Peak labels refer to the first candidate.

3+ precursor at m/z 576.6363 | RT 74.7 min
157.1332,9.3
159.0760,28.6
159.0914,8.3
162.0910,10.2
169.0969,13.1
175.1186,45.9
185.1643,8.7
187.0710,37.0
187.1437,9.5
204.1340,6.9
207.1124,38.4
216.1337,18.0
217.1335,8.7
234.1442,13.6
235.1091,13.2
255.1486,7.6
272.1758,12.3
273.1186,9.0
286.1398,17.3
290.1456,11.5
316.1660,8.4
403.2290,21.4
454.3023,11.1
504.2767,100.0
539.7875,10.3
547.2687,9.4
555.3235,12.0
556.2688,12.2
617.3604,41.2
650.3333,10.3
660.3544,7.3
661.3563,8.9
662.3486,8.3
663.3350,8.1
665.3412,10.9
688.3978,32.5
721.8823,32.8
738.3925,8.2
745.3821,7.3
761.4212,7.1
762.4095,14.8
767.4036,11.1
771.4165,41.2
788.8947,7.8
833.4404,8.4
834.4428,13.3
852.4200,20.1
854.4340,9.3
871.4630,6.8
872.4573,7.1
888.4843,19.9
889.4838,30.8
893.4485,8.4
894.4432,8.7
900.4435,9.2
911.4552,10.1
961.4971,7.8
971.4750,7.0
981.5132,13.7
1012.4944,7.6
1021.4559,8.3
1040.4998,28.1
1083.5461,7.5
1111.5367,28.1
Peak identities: [(175.1186, "y1"), (290.1456, "y2"), (403.2290, "y3"), (504.2767, "y4"), (617.3604, "y5"), (688.3978, "y6"), (961.4971, "y9"), (665.3412, "y12++"), (721.8823, "y13++"), (771.4165, "y14++"), (187.0710, "b2"), (286.1398, "b3"), (555.3235, "b5"), (767.4036, "b7"), (911.4552, "b9"), (1040.4998, "b10"), (1111.5367, "b11"), (556.2688, "b11++"), (663.3350, "b13++"), (273.1186, "y2-NH3"), (762.4095, "y14-H2O++"), (893.4485, "b9-H2O"), (547.2687, "b11-H2O++"), (159.0760, "a2"), (1083.5461, "a11")]
Potential peptides:
1. GEVLRPDGSEAITLDR (0.99)
Modifications: none; Molecular formula: C72H122N22O27; Theoretical neutral mass: 1726.8850 Da; Mass error: +1.2 ppm; Share of listed intensity explained: 57%; Bond coverage: 12 of 15; Protein's organism: Ruegeria pomeroyi; Order not shown by the fragments: G1-E2, P6-D7, G8-S9

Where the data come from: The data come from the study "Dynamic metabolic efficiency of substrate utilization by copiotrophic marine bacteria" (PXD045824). Species in the dataset: Alteromonas macleodii and Ruegeria pomeroyi DSS-3. Two copiotrophic marine bacteria, Ruegeria pomeroyi DSS-3 and Alteromonas macleodii MIT1002, were grown in batch culture on glucose, acetate, or both at equal carbon equivalents. Growth, uptake, respiration and gene and protein expression were followed through the growth cycle to understand determinants of bacterial growth and carbon use efficiency. Proteomes of biological triplicates were measured by label-free LC-MS/MS. Sample details: strain: DSS-3; material: cells; medium: acetate. Cleaved with trypsin. What were the spectra measured on? Orbitrap Fusion.